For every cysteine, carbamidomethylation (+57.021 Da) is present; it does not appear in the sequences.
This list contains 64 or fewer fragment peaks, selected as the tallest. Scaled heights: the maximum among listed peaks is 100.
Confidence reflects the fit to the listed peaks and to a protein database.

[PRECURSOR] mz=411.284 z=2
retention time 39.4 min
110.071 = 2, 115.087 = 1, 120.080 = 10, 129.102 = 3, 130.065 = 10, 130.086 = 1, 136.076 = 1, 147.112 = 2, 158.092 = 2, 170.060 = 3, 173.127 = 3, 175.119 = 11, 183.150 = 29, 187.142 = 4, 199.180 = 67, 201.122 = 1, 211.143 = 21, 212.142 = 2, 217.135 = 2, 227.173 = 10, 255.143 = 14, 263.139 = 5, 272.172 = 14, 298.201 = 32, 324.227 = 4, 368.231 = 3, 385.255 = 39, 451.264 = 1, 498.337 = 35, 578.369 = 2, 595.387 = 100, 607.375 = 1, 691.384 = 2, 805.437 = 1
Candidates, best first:
1) LLPLLPR, 0.70
2) IIPLLPR, 0.25
Observed mass: 820.553 Da
Peak assignments (top candidate):
m/z 595.387: y5
m/z 199.180: a2
m/z 385.255: y3
m/z 498.337: y4
m/z 298.201: y5 2+
m/z 183.150: internal-LP-CO
m/z 211.143: internal-LP
m/z 272.172: y2
m/z 255.143: y2-NH3
m/z 175.119: y1
m/z 227.173: b2
m/z 324.227: b3
m/z 368.231: y3-NH3
m/z 578.369: y5-NH3
m/z 158.092: y1-NH3

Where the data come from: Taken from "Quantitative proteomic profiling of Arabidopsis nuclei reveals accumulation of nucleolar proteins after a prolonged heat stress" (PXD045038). Biological source: Arabidopsis thaliana. Recorded for this sample: strain: Col-0; material: seedling nuclei; time: 15-day-old seedlings; medium: MS medium with 1% sucrose; extract: nuclear protein extract. Enzyme: trypsin. What were the spectra measured on? Q Exactive Plus.